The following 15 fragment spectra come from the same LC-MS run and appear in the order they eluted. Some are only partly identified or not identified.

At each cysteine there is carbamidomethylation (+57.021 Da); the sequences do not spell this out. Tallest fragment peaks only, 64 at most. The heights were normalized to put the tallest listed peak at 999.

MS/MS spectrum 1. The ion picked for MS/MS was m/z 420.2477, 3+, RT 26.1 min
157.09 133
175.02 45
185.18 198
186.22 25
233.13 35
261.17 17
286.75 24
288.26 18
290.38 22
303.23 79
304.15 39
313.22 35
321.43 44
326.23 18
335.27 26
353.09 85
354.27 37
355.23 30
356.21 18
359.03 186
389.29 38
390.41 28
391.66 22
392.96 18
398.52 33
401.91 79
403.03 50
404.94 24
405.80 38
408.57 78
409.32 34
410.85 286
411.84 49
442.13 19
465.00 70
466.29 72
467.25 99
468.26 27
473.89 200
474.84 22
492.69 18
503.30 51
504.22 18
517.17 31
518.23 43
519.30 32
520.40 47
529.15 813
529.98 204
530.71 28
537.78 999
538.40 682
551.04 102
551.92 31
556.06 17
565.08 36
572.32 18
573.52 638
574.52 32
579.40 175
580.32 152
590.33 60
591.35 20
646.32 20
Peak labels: y3+ +TLR (389.29); y4+ +N (503.30); y5+ +S (590.33); y8++ +EKV (473.89); y9++ +Q (537.78); y9+++ (359.03); y10++ +A (573.52); b2+ +LA (185.18); b3+ +Q (313.22); a2+ or y1-H2O+ (157.09); y4+ iso1 (504.22); y5+ iso1 (591.35)
Peptide call: LAQEKVSNTLR (99%)
Intensity explained: 39%; Order taken from the database: E4-V6, T9-R11

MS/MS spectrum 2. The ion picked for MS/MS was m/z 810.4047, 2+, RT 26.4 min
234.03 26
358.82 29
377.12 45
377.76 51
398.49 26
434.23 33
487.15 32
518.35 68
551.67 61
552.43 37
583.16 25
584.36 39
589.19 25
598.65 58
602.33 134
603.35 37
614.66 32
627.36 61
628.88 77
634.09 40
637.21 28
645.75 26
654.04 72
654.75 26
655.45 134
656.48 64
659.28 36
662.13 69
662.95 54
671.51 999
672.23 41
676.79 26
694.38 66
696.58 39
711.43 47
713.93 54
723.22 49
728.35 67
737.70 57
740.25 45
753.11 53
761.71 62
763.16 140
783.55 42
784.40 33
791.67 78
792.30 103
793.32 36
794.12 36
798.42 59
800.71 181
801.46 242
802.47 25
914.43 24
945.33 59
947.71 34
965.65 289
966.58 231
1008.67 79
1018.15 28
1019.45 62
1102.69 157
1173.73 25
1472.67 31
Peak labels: y6+ (602.33); y9+ +PEH (965.65); y10+ +H (1102.69); y11+ +A (1173.73); y13++ +PA (671.51); b5+ (518.35); b6+ +H (655.45); y6-H2O+ (584.36); a6+ (627.36); prec-H2O++ (801.46); y6+ iso1 (603.35); b6+ iso1 (656.48)
Peptide call: YDPAAHPEHPLSASK (99%)
Intensity explained: 45%; Order taken from the database: Y1-D2, P3-A4, P7-H9, P10-K15

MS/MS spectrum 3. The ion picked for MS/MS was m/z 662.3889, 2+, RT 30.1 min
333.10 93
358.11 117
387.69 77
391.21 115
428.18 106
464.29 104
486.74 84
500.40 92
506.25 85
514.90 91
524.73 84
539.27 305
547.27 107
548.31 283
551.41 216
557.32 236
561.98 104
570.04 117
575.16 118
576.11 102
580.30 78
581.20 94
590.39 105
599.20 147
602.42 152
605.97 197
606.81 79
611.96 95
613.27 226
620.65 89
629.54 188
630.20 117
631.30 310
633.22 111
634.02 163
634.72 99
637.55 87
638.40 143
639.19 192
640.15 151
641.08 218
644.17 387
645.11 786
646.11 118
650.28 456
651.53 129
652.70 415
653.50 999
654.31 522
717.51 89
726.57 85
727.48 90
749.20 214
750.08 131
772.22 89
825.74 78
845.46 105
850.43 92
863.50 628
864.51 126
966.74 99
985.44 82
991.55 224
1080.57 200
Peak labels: y3+ +NPK (358.11); y6+ +AIA (613.27); y7+ +L (726.57); y8+ +H (863.50); y9+ +K (991.55); b3+ +NAF (333.10); b10+ (1080.57); b5-H2O+ (580.30); b5-NH3+ (581.20); prec-H2O++ (653.50); y8+ iso1 (864.51)
Peptide call: NAFKHLAIANPK (99%)
Intensity explained: 24%; Order taken from the database: N1-F3, A7-A9, P11-K12

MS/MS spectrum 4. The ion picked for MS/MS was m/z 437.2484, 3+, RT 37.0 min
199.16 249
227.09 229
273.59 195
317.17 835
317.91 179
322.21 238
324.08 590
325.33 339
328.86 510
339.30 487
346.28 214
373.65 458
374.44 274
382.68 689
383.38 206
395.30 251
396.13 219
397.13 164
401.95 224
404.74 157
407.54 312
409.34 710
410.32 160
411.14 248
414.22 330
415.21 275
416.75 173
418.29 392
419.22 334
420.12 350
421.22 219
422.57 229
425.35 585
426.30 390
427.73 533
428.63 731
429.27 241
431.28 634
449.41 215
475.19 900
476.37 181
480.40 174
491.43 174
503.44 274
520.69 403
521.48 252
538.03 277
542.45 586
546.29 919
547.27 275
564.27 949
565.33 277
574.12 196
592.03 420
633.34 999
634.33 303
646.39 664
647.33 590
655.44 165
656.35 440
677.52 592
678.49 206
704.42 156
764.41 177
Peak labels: y3+ +QAK (346.28); y4+ +E (475.19); y5+ +A (546.29); y6+ +S (633.34); y6++ (317.17); y7++ +L (373.65); b3+ +AHI (322.21); b5+ +LE (564.27); b6++ +L (339.30); b7+ +S (764.41); b7++ (382.68); b8++ +A (418.29); prec-H2O+++ (431.28); y4+ iso1 (476.37); y5+ iso1 (547.27); b5+ iso1 (565.33); y6+ iso1 (634.33)
Peptide call: AHILELSAEQAK (99%)
Intensity explained: 37%; Order taken from the database: A1-I3, L4-E5, Q10-K12

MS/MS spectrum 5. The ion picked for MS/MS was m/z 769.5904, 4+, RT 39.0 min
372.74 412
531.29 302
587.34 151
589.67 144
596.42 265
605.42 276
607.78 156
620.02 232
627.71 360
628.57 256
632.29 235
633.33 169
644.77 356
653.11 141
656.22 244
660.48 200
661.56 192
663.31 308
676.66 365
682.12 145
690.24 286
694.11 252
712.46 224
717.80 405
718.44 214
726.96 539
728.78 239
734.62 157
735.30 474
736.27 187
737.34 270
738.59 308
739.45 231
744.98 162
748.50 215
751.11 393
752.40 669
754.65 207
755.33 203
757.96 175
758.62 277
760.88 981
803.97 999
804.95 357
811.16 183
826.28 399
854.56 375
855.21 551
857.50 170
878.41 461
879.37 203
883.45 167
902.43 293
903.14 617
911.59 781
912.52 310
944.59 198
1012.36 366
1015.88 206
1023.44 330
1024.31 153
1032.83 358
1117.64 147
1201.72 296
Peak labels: y7++ (372.74); y10++ +TSE (531.29); y15++ (803.97); y16++ +T (854.56); y17++ +N (911.59); y19++ +NQ (1032.83); b6+ (663.31); b7+ +Y (826.28); b8+ +G (883.45); b9+ +E (1012.36); b11++ +NQ (627.71); b13++ +NT (735.30)
Peptide call: RYGNDGYGENQNTGGNWMTSEPGSDRGR (90%)
Intensity explained: 27%; Order taken from the database: R1-G6, N10-Q11, G14-M18, T19-E21, P22-R28

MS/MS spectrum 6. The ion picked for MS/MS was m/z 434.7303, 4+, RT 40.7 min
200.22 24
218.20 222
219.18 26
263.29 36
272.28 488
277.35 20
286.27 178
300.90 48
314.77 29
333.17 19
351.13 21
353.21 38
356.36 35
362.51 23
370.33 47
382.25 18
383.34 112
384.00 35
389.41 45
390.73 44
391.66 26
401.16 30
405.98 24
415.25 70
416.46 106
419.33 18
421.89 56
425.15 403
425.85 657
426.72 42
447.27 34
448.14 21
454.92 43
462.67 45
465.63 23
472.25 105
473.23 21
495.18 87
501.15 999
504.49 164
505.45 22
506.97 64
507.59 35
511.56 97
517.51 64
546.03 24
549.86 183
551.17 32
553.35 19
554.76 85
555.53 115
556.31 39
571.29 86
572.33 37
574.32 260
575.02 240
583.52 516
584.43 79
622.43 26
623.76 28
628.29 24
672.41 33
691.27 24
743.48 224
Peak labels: y2+ +AK (218.20); y3+ +D (333.17); y4+ +N (447.27); y8++ (504.49); y9++ +T (554.76); y10++ +G (583.52); b4+ (472.25); b5+ +V (571.29); b5++ (286.27); b6+ +G (628.29); y10-H2O++ (574.32); b4+ iso1 (473.23); b5+ iso1 (572.33)
Peptide call: ADREVGTVKWFNDAK (99%)
Intensity explained: 26%; Order taken from the database: A1-E4, V8-F11, A14-K15

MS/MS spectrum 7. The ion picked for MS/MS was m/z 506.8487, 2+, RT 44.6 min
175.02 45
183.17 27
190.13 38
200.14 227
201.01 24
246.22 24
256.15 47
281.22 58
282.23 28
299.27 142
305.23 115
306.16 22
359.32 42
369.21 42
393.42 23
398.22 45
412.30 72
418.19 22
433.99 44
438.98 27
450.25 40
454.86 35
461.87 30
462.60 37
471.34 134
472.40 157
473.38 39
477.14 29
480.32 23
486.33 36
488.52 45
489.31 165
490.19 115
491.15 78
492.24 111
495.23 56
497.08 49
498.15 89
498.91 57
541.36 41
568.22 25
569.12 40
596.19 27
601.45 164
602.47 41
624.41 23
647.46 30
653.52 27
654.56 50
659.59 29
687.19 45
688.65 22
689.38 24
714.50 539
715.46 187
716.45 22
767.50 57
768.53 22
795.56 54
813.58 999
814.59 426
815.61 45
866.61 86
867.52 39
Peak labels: y2+ +VK (246.22); y3+ +L (359.32); y4+ +L (472.40); y5+ +E (601.45); y6+ +I (714.50); y7+ +V (813.58); y8++ +K (471.34); b2+ +AK (200.14); b3+ +V (299.27); b4+ +I (412.30); b5+ +E (541.36); b6+ +L (654.56); b7+ +L (767.50); b8+ +V (866.61); y7-H2O+ (795.56); b2-NH3+ (183.17); b3-H2O+ (281.22); prec-H2O++ (498.15); y4+ iso1 (473.38); y5+ iso1 (602.47); y6+ iso1 (715.46); b7+ iso1 (768.53); y7+ iso1 (814.59); b8+ iso1 (867.52)
Peptide call: AKVIELLVK (75%) or AKVIEILVK (20%)
These differ only by I and L, which have the same mass.

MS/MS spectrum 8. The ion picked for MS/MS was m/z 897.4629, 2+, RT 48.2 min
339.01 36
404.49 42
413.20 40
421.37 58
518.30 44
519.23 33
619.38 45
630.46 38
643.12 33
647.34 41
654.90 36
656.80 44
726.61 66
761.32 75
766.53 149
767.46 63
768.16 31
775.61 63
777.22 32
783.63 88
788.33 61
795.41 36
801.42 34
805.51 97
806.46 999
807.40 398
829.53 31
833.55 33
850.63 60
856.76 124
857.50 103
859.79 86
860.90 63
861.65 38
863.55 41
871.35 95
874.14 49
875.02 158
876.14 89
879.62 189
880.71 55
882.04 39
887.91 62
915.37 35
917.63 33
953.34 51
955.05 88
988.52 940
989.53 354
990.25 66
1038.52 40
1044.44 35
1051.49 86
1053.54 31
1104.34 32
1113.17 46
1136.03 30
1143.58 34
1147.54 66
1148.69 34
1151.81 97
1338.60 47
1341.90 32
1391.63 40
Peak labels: y6+ (806.46); y9+ +LLD (1147.54); y11+ +DE (1391.63); b4+ (518.30); b5+ +E (647.34); b8+ +LLD (988.52); b9+ +Y (1151.81); y6-H2O+ (788.33); a5+ (619.38); y6+ iso1 (807.40); b8+ iso1 (989.53); y9+ iso1 (1148.69)
Peptide call: FVRDELLDYPAHYR (90%)
Intensity explained: 50%; Order taken from the database: F1-R3, L6-D8, P10-R14

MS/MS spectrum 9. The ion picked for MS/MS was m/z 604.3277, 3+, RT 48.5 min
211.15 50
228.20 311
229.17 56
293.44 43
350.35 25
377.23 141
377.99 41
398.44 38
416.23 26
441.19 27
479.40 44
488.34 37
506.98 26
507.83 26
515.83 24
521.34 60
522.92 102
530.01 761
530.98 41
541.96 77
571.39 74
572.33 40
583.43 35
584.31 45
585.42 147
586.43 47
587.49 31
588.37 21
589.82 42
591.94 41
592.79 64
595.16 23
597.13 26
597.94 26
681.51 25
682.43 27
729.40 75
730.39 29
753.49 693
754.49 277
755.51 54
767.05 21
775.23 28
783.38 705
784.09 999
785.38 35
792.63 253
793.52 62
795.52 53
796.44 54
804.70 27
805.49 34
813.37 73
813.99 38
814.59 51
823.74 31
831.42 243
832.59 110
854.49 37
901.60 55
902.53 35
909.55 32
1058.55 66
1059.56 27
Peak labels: y5+ (585.42); y7+ +PA (753.49); y7++ (377.23); y8+ +T (854.49); y10++ +NN (541.96); y14++ (792.63); b2+ +VQ (228.20); b6+ (729.40); b9+ +NNT (1058.55); b9++ (530.01); y14-H2O++ (783.38); b2-NH3+ (211.15); b5-NH3+ (584.31); y5+ iso1 (586.43); b6+ iso1 (730.39); b9+ iso1 (1059.56)
Peptide call: VQPYLQNNTPAPAIER (90%)
Intensity explained: 50%; Order taken from the database: V1-Q2, P3-Q6, P10-A11, P12-R16

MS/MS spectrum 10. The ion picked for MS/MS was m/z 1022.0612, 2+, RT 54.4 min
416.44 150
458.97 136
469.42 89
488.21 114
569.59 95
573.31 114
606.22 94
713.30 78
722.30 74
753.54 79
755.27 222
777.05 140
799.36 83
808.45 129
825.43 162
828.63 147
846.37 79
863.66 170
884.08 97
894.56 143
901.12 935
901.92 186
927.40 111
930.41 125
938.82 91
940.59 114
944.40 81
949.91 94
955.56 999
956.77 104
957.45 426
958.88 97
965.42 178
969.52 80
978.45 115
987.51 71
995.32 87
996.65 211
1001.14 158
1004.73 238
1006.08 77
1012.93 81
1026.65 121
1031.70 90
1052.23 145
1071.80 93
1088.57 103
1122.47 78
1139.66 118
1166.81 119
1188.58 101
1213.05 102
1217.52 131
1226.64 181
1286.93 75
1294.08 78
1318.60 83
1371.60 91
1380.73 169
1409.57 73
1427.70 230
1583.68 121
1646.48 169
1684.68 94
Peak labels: y3+ +IRK (416.44); y9+ (955.56); y10+ +A (1026.65); y11+ +L (1139.66); y12+ +S (1226.64); y14+ +NS (1427.70); y17++ +PEF (901.12); y18++ +L (957.45); b10+ (1088.57); y7-H2O+ (753.54); y11-NH3+ (1122.47); y14-H2O+ (1409.57); b6-NH3+ (713.30); b7-H2O+ (799.36); b4+ or y9-H2O++ (469.42); prec-H2O++ (1012.93)
Peptide call: ELPEFNSSLAPSGQAVIRK (99%)
Intensity explained: 40%; Order taken from the database: P3-F5, N6-S7, P11-V16, I17-K19

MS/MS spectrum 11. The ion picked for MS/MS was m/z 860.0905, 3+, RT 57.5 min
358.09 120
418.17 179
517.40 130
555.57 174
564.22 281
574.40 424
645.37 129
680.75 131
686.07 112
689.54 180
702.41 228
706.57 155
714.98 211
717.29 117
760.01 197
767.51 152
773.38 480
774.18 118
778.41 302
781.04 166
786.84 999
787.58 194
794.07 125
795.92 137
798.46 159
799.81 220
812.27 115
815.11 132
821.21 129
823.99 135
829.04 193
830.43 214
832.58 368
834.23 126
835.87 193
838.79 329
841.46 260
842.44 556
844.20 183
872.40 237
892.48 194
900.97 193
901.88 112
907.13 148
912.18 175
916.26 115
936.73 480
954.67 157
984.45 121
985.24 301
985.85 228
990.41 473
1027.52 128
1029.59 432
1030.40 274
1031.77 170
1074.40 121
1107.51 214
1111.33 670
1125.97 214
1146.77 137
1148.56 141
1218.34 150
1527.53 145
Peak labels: y8+ (990.41); y11++ +WDH (714.98); y14++ +ESV (872.40); y15++ +G (900.97); y16++ +A (936.73); y17++ +V (985.85); y18++ +S (1029.59); y19++ +Y (1111.33); y20+++ +H (786.84); b3+ +YGH (358.09); b7+ (778.41); b8++ +G (418.17); b13-H2O++ (717.29)
Peptide call: YGHYSVAGESVWDHPFLWGSKR (90%)
Intensity explained: 32%; Order taken from the database: Y1-G2, E9-V11, W12-H14, P15-R22

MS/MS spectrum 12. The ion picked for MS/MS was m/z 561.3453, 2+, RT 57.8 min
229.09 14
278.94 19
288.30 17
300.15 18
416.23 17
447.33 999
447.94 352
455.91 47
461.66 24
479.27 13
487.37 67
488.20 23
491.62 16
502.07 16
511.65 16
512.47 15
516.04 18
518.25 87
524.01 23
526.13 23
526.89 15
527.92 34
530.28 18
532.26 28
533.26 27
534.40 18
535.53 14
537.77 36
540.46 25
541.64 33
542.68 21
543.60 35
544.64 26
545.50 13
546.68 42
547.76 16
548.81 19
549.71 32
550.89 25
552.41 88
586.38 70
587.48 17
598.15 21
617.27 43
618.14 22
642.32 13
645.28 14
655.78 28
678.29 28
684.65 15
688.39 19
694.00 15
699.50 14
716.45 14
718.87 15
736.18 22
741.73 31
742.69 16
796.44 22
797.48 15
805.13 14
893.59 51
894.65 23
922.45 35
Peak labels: y4+ (487.37); y5+ +V (586.38); y7+ +PI (796.44); y8+ +P (893.59); y8++ (447.33); b5-H2O+ (518.25); b6-H2O+ (617.27); prec-H2O++ (552.41); y4+ iso1 (488.20); y5+ iso1 (587.48); b6-H2O+ iso1 (618.14); y8+ iso1 (894.65)
Peptide call: EVPPIVAQLR (99%)
Intensity explained: 51%; Order taken from the database: E1-V2, P4-I5, A7-R10

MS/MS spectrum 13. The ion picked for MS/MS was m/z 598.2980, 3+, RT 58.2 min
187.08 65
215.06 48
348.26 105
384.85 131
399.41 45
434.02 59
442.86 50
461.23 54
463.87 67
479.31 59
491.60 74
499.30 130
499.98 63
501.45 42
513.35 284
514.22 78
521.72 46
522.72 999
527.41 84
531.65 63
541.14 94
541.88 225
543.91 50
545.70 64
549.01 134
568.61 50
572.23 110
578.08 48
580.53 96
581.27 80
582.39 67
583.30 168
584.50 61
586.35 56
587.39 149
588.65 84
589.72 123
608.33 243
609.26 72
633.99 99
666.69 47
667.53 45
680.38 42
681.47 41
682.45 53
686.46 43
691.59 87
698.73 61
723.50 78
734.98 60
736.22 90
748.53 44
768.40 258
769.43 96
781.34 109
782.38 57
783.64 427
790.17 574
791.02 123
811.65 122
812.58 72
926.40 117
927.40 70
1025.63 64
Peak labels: y3+ +NSK (348.26); y4+ +I (461.23); y5+ +F (608.33); y6+ +C (768.40); y6++ (384.85); y13++ (790.17); b2+ +DV (215.06); b5+ +PRD (583.30); b8+ +DLD (926.40); b8++ (463.87); b9+ +V (1025.63); b9++ (513.35); b12++ +CFI (723.50); b6-H2O+ (680.38); a2+ (187.08); y5+ iso1 (609.26); y6+ iso1 (769.43); b8+ iso1 (927.40)
Peptide call: DVPRDDLDVCFINSK (99%)
Intensity explained: 34%; Order taken from the database: D1-V2, P3-D5, D6-D8, N13-K15

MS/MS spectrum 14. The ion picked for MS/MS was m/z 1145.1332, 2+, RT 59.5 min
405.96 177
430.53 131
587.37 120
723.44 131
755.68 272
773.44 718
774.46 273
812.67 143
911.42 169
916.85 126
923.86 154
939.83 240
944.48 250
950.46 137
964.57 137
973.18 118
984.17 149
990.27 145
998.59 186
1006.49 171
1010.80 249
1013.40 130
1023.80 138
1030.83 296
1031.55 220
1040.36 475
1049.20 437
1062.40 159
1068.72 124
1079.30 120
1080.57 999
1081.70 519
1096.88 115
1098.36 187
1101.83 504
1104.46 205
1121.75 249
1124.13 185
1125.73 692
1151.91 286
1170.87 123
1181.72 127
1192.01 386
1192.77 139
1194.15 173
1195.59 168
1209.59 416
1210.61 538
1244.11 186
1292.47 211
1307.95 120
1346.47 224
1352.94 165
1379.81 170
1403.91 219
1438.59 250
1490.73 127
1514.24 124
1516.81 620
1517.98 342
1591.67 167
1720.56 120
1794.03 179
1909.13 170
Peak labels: y7+ (773.44); y10+ +PPI (1080.57); b11+ (911.42); b15+ (1209.59); b18+ +PPI (1516.81); b12-H2O+ (950.46); y7+ iso1 (774.46); y10+ iso1 (1081.70); b18+ iso1 (1517.98)
Peptide call: AKEAPASGAAGGAGIPPIPPVDFAK (60%)

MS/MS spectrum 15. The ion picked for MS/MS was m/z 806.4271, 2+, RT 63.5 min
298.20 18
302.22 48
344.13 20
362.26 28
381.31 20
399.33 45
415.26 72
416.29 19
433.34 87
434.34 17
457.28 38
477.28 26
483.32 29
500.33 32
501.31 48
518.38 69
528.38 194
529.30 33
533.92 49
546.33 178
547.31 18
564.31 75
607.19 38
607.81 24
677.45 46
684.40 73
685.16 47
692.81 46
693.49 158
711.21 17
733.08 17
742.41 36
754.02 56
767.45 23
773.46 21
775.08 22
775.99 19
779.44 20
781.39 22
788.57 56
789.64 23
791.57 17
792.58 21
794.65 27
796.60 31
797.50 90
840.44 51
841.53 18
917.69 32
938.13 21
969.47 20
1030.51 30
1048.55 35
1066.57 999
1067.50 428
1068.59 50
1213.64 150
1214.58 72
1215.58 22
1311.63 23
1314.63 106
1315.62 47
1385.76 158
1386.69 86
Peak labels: y3+ +SQK (362.26); y4+ +D (477.28); y5+ +S (564.31); y6+ +L (677.45); y7+ +Y (840.44); y8+ +E (969.47); y9+ +P (1066.57); y9++ (533.92); y10+ +F (1213.64); y11+ +T (1314.63); y12+ +A (1385.76); y12++ (693.49); b3+ +IIA (298.20); b4+ +T (399.33); b5+ +F (546.33); b4-H2O+ (381.31); b5-H2O+ (528.38); b9-H2O+ (1030.51); a5+ (518.38); prec-H2O++ (797.50); y7+ iso1 (841.53); y9+ iso1 (1067.50); y10+ iso1 (1214.58); y11+ iso1 (1315.62); y12+ iso1 (1386.69)
Peptide call: IIATFPEYLSDSQK (99%)
Intensity explained: 71%; Order taken from the database: S12-K14

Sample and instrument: The proteins were cleaved with trypsin. MS instrument: Orbitrap Fusion | fragmentation: CID. Fragment tolerance: 0.5 m/z.